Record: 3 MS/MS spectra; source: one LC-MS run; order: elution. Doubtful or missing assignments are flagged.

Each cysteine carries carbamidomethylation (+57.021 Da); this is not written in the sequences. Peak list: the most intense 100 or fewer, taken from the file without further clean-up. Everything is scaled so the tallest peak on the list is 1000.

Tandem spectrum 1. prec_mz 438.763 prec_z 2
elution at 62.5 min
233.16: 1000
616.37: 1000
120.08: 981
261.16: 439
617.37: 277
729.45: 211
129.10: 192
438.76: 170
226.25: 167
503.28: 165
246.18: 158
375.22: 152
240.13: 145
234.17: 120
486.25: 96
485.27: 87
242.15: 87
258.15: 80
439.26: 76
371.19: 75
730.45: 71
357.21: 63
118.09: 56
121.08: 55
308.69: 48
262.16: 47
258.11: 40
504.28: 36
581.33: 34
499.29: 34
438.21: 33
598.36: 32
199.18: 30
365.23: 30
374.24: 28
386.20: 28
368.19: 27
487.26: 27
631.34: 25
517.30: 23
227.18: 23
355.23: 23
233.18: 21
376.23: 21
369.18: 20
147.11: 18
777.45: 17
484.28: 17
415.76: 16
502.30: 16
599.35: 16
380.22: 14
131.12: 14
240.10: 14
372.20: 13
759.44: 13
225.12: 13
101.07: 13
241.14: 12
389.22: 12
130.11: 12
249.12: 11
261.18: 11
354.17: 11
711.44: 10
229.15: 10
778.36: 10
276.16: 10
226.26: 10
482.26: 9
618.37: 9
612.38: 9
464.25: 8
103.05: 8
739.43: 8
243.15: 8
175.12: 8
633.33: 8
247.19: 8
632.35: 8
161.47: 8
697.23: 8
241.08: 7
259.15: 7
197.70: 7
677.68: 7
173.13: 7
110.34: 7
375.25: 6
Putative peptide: FLLQEKV [highly likely]
Cleavages seen: 6 of 6
Peak identities:
233.16,a2
616.37,y5
120.08,imm(F)
261.16,b2
617.37,y5 isotope
729.45,y6
438.76,p^2+
503.28,y4
246.18,y2
375.22,y3
240.13,internal-EK-H2O
234.17,a2 isotope
486.25,y4-NH3
485.27,b4-NH3
242.15,internal-LQ
258.15,internal-EK
439.26,p^2+ isotope
371.19,internal-LQE
730.45,y6 isotope
357.21,y3-H2O
118.09,y1
121.08,imm(F) isotope
308.69,y5^2+
262.16,b2 isotope
258.11,internal-QE
504.28,y4 isotope
499.29,internal-LQEK
598.36,y5-H2O
199.18,internal-LL-CO
365.23,y6^2+
374.24,b3
386.20,internal-QEK
368.19,internal-QEK-H2O
487.26,y4-NH3 isotope
631.34,b5
227.18,internal-LL
355.23,internal-LLQ
376.23,y3 isotope
484.28,internal-LLQE
502.30,b4
380.22,b6^2+
240.10,internal-QE-H2O
372.20,internal-LQE isotope
759.44,b6
101.07,imm(Q)
241.14,internal-EK-H2O isotope
711.44,y6-H2O
229.15,y2-NH3
618.37,y5 2nd isotope
243.15,internal-LQ isotope
247.19,y2 isotope
632.35,b5 isotope
259.15,internal-EK isotope
375.25,b3 isotope

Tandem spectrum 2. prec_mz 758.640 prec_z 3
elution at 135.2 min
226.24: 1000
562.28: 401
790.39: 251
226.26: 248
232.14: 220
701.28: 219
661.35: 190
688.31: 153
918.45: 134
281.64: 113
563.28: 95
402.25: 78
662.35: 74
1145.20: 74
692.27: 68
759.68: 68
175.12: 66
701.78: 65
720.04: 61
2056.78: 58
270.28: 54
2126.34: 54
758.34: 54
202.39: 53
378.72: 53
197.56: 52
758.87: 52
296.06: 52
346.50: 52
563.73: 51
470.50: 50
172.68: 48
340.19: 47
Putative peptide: no peptide assigned

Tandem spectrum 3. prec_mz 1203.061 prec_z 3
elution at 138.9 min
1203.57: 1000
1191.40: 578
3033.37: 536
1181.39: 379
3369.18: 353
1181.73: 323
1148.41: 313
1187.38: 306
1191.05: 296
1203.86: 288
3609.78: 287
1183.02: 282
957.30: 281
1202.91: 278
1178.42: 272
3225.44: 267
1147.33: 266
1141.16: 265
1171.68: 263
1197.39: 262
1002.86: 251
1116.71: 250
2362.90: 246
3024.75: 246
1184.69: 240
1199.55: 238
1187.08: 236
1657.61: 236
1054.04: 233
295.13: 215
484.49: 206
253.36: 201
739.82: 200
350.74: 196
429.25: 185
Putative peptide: no confident match

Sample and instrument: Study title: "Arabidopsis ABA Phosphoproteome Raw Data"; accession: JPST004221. Species of origin: Arabidopsis thaliana. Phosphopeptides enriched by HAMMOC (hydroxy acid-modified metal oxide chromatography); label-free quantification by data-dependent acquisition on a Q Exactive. Experimental condition: strain: Col-0; genotype: wild type; material: shoot; treatment: abscisic acid (ABA); dose: 50 µM; time: 90 min; extract: phosphopeptide enrichment (HAMMOC). Peptides were generated by digestion with trypsin. Mass spectrometer: Q Exactive. Fragmentation method: HCD.